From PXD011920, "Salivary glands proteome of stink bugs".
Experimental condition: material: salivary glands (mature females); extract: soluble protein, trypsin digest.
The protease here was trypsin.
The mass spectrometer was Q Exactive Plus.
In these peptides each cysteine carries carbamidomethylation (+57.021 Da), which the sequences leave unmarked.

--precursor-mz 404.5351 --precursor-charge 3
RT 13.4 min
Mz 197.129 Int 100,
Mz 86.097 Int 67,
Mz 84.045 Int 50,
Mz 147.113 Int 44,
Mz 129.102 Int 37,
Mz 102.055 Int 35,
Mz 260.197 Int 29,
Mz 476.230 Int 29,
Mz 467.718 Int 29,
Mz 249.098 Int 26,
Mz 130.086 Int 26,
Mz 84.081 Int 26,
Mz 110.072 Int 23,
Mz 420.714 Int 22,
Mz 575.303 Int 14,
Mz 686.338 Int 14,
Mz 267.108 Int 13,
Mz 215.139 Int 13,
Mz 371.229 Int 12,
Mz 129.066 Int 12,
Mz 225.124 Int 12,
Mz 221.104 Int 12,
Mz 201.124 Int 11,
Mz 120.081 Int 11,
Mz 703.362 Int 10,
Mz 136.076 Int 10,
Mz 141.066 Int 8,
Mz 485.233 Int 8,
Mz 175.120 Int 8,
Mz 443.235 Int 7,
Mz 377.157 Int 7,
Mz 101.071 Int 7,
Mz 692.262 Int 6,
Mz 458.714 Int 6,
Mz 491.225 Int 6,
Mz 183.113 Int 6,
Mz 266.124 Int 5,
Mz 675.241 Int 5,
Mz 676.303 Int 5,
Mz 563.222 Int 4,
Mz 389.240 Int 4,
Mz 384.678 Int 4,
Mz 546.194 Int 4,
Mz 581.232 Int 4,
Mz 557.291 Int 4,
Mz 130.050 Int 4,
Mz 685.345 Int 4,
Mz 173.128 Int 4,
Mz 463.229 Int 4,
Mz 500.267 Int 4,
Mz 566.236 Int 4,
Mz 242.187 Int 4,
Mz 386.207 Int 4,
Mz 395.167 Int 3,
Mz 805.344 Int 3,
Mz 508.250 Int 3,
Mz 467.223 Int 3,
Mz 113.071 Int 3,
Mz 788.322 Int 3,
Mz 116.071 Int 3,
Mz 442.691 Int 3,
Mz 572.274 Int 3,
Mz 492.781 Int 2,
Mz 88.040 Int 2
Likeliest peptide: ELEHQGEELK, very strong, 99%
Formula: C51H82N14O20
Monoisotopic mass: 1210.5830 Da
Error: +0.4 ppm
Intensity explained: 66%
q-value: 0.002
Order taken from the database: E1-L2, G6-E7
Fragment matches:
147.113: y1
260.197: y2
389.240: y3
575.303: y5
703.362: y6
420.714: y7²⁺
485.233: y8²⁺
129.102: y1-H2O
130.086: y1-NH3
242.187: y2-H2O
371.229: y3-H2O
500.267: y4-H2O
557.291: y5-H2O
685.345: y6-H2O
686.338: y6-NH3
476.230: y8-H2O²⁺
225.124: b2-H2O
491.225: b4-H2O
676.303: b6-H2O
805.344: b7-H2O
102.055: a1
215.139: a2
249.098: internal EH-H2O
266.124: internal HQ
267.108: internal EH
377.157: internal EHQ-H2O
395.167: internal EHQ
508.250: internal LEHQ
84.045: E-H2O immonium
84.081: K-NH3 immonium
86.097: L/I immonium
101.071: Q immonium
110.072: H immonium